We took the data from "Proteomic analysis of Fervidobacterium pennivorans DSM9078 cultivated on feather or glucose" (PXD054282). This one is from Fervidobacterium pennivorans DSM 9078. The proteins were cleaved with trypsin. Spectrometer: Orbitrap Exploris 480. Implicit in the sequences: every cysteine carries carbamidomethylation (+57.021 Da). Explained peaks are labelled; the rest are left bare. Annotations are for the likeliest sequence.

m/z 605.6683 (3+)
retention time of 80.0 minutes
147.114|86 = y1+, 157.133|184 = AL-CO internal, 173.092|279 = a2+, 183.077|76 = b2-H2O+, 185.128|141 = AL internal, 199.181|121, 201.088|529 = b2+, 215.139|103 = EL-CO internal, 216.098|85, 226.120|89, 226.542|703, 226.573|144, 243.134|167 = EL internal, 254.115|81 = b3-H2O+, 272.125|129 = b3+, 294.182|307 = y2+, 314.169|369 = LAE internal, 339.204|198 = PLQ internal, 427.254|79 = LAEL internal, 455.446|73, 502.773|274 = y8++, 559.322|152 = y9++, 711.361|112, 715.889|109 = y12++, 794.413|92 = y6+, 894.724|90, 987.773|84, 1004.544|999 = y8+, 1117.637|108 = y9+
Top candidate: EAALAELLPLQKEDFK [firm, 99%]
Elemental formula: C83H135N19O26; Matched intensity: 75%; Backbone bonds with an ion: 8 of 15; Species: Fervidobacterium pennivorans; Measured neutral mass: 1813.983 Da; Stretches of unproven order: E1-A2, A5-L7, P9-L10, Q11-D14